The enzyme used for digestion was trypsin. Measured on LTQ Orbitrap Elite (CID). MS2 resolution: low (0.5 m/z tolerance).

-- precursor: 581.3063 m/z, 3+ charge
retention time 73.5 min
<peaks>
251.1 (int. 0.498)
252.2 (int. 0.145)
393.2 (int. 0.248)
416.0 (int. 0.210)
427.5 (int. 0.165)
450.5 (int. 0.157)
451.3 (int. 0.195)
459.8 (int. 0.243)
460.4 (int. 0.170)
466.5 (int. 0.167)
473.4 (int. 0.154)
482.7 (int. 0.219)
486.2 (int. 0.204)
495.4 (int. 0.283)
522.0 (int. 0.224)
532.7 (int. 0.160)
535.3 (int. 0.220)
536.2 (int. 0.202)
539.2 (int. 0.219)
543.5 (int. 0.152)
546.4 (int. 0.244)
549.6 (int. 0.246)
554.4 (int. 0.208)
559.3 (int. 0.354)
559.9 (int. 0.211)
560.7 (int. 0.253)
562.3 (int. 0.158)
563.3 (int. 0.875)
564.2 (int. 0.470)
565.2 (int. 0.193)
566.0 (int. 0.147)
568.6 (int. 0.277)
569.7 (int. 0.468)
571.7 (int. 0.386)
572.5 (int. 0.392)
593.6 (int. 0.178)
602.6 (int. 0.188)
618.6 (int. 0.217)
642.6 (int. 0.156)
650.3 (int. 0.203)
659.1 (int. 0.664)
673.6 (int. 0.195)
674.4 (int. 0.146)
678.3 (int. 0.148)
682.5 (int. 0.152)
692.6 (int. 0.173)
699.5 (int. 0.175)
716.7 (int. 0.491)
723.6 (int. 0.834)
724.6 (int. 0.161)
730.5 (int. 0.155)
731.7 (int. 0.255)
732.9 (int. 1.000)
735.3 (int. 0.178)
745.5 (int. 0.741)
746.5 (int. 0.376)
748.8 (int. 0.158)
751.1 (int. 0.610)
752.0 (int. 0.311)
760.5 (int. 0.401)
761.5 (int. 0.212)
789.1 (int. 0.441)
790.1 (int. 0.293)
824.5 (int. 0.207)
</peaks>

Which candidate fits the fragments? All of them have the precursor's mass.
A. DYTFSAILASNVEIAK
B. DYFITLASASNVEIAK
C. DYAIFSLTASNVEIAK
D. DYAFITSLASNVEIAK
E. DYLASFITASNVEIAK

B, that is, DYFITLASASNVEIAK.

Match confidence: 0.99
Marked peaks: 251.1 a2, 459.8 y9^2, 460.4 y4, 495.4 y10^2, 535.3 b10^2, 539.2 b4, 559.3 y5, 602.6 y12^2, 659.1 y13^2, 673.6 y6, 732.9 y14^2, 760.5 y7, 761.5 y7 isotope, 824.5 b7